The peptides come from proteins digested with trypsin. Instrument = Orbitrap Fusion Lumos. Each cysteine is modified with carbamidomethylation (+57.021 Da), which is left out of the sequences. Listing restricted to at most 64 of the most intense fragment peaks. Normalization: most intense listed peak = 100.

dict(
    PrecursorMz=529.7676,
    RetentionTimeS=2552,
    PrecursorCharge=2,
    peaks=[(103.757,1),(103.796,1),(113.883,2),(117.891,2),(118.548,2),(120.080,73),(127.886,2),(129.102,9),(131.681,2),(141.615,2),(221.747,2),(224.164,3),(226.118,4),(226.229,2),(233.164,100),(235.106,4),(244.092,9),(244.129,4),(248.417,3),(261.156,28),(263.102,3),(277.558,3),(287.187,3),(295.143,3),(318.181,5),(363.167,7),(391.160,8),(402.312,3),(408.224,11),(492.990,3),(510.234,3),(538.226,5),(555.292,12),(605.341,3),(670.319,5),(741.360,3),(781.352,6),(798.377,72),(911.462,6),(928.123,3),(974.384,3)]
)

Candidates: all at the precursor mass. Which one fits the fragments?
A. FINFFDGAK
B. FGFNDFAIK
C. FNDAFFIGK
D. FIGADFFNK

D

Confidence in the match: high, 99%
Fragment assignments: Imm-F (120.080) | y1-H2O (129.102) | a2 (233.164) | int. DF-CO (235.106) | int. GAD (244.092) | y2-NH3 (244.129) | b2 (261.156) | int. DF (263.102) | int. FF (295.143) | b3 (318.181) | int. GADF (391.160) | y3 (408.224) | y4 (555.292) | y5 (670.319) | y6 (741.360) | y7-NH3 (781.352) | b7 (798.377) | y8 (911.462)